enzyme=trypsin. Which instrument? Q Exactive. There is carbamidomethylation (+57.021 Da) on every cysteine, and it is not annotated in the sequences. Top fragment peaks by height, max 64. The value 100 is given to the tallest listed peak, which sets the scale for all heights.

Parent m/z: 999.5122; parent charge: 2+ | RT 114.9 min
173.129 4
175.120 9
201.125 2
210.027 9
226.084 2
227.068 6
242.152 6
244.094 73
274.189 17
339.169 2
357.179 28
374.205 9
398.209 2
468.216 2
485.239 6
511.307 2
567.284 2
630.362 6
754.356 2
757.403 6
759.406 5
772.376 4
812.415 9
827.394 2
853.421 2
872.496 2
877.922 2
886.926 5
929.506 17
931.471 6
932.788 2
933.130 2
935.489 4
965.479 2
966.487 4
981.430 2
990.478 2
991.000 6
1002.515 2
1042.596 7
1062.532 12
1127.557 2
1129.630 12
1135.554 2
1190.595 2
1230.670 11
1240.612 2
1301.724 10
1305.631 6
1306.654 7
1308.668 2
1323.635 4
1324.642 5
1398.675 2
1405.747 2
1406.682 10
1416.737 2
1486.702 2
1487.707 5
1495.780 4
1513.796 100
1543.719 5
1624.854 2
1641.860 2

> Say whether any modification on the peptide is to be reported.
Modifications to report: none.

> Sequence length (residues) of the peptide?
The peptide is 18 residues long.

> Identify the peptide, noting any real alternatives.
1. DQLQPDATSLGLEIQDVR (99%)

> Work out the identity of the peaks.
173.13 -> int(SL-CO), 175.12 -> y1, 201.13 -> int(SL), 226.08 -> b2-H2O, 227.07 -> b2-NH3, 242.15 -> int(QL), 244.09 -> b2, 274.19 -> y2, 339.17 -> b3-H2O, 357.18 -> b3, 468.22 -> b4-NH3, 485.24 -> b4, 630.36 -> y5, 757.40 -> y14++, 759.41 -> y6, 812.42 -> y15-H2O++, 872.50 -> y7, 929.51 -> y8, 991.00 -> prec-NH3++, 1042.60 -> y9, 1129.63 -> y10, 1230.67 -> y11, 1301.72 -> y12, 1416.74 -> y13, 1495.78 -> y14-H2O, 1513.80 -> y14, 1641.86 -> y15

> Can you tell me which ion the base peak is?
The peak at m/z 1513.796 is assigned to y14, which represents the last 14 residues (PDATSLGLEIQDVR), charge 1+.

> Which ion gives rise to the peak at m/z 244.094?
At m/z 244.094 the ion is b2, which denotes the first 2 residues (DQ), charge 1+.